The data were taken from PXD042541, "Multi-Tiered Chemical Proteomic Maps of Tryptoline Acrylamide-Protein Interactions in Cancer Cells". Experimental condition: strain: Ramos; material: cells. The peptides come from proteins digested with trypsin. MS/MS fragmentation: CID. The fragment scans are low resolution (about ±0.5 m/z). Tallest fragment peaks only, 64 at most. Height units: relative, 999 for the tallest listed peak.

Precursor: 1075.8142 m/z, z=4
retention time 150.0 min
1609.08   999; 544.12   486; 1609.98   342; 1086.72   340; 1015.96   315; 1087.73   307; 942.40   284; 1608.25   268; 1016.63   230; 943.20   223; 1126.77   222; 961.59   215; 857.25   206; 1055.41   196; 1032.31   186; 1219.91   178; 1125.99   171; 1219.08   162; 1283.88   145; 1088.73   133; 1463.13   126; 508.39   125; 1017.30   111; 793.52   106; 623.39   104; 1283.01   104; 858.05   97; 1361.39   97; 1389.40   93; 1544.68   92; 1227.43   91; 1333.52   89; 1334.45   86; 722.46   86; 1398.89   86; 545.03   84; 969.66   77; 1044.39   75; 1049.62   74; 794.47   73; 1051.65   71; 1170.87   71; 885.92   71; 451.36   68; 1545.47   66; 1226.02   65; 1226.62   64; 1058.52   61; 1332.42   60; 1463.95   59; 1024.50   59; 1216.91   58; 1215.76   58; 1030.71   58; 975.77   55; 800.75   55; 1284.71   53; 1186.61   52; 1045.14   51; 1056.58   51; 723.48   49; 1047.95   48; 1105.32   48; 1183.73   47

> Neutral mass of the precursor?
The m/z less the proton mass (1.00728), all multiplied by 4, is 4299.228 Da.

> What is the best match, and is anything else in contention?
[TMTpro]-LAEPQLREENDLGLFGYWQTEEYQPPVAVDGK[TMTpro] 0.99

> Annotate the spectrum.
451.36: y1; 508.39: y2; 544.12: y8++; 623.39: y3; 722.46: y4; 723.48: y4 isotope; 793.52: y5; 800.75: b11++; 857.25: b12++; 942.40: b14++; 1015.96: b15++; 1044.39: b16++; 1086.72: y8; 1125.99: b17++; 1219.08: b18++; 1283.01: b19++; 1333.52: b20++; 1608.25: b24++